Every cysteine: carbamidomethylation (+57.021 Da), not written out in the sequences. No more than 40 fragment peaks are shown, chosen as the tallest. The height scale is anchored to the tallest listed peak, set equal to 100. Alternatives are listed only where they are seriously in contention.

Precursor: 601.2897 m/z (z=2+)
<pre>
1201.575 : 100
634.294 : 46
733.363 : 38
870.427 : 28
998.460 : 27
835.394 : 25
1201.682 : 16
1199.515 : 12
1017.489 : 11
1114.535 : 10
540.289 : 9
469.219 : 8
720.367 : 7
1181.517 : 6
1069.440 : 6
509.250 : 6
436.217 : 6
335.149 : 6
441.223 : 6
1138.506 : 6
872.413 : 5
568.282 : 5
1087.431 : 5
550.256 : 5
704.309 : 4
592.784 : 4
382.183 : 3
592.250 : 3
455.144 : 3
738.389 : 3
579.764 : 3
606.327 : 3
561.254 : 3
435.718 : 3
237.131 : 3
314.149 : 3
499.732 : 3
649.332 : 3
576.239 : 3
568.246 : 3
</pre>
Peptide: SPFHVVAECR
Match probability: 99%
PTMs: only the fixed ones; Bond coverage: 7 of 9; Termini: one end was not made by the enzyme
Assigned peaks:
ion	m/z
y2+	335.149
y5+	634.294
y6+	733.363
y7+	870.427
y7++	435.718
y8+	1017.489
y8++	509.250
y9+	1114.535
b4+	469.219
b5+	568.282
b7+	738.389
b3-H2O+	314.149
a4+	441.223
a5+	540.289
precursor-NH3++	592.784
precursor+	1201.575
int(PFH)	382.183

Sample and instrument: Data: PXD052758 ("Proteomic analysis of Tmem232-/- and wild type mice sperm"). Sample organism: Mus musculus. Experimental condition: material: sperm from caudal epididymis; time: 8 weeks old; multiplexed genotypes: Tmem232 knockout and wild type. Digestion enzyme: trypsin. Instrument | timsTOF Pro. Peaks come from MaxQuant's processed lists, in which most multiply charged fragments are given as 1+.